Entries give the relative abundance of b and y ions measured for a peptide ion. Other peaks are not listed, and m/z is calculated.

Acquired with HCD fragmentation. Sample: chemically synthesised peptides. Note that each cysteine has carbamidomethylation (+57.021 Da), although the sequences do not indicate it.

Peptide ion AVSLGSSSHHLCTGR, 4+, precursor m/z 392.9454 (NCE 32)
171.113 24 "b2" / 175.119 11 "y1" / 232.140 6 "y2" / 258.145 6 "b3" / 333.188 8 "y3" /
372.185 16 "y6 2+" / 440.714 26 "y7 2+" / 484.230 10 "y8 2+" / 493.219 34 "y4" / 527.746 22 "y9 2+" /
571.262 12 "y10 2+" / 599.773 100 "y11 2+" / 606.303 57 "y5" / 656.315 5 "y12 2+" / 743.362 78 "y6" /
880.421 14 "y7" / 967.453 5 "y8"

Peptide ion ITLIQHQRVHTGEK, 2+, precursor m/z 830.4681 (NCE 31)
147.113 10 "y1" / 215.139 23 "b2" / 328.223 35 "b3" / 333.177 23 "y3" / 434.225 67 "y4" /
441.307 10 "b4" / 546.289 15 "y9 2+" / 571.283 33 "y5" / 610.318 27 "y10 2+" / 613.859 26 "b10 2+" /
664.383 19 "b11 2+" / 666.860 34 "y11 2+" / 670.352 11 "y6" / 692.894 19 "b12 2+" / 706.425 15 "b6" /
723.402 39 "y12 2+" / 757.415 100 "b13 2+" / 773.926 39 "y13 2+" / 826.453 28 "y7" / 834.483 12 "b7" /
954.512 33 "y8" / 990.584 22 "b8" / 1089.653 35 "b9" / 1091.570 75 "y9" / 1219.629 50 "y10" /
1226.712 48 "b10" / 1332.713 19 "y11"

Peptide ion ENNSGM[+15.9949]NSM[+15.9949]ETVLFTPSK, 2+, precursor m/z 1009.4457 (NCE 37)
147.113 14 "y1" / 234.145 29 "y2" / 244.093 9 "b2" / 331.198 100 "y3" / 358.136 2 "b3" /
432.245 43 "y4" / 445.168 1 "b4" / 579.314 13 "y5" / 649.225 1 "b6" / 692.398 18 "y6" /
791.466 5 "y7" / 892.514 5 "y8" / 1021.556 4 "y9" / 1168.592 2 "y10" / 1255.624 2 "y11" /
1369.667 1 "y12"

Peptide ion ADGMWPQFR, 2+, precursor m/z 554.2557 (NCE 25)
175.119 4 "y1" / 187.071 7 "b2" / 244.093 17 "b3" / 274.153 1 "y4 2+" / 322.187 3 "y2" /
367.193 10 "y5 2+" / 375.133 8 "b4" / 432.713 1 "y6 2+" / 450.246 2 "y3" / 547.299 100 "y4" /
561.213 14 "b5" / 658.265 1 "b6" / 733.378 55 "y5" / 864.419 3 "y6" / 921.440 13 "y7" /
1036.467 1 "y8"

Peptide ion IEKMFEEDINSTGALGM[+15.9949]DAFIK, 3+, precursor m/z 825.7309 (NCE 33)
147.113 29 "y1" / 204.136 4 "y3 2+" / 243.134 19 "b2" / 260.197 20 "y2" / 371.229 8 "b3" /
407.265 18 "y3" / 455.739 11 "y8 2+" / 478.302 23 "y4" / 502.269 18 "b4" / 511.729 9 "b8 2+" /
568.271 5 "b9 2+" / 593.329 13 "y5" / 649.338 11 "b5" / 740.365 15 "y6" / 778.380 10 "b6" /
797.386 100 "y7" / 907.423 7 "b7" / 910.470 35 "y8" / 981.507 13 "y9" / 1022.450 50 "b8" /
1038.529 42 "y10" / 1135.534 12 "b9" / 1139.577 14 "y11" / 1226.609 9 "y12" / 1249.577 5 "b10" /
1340.651 7 "y13"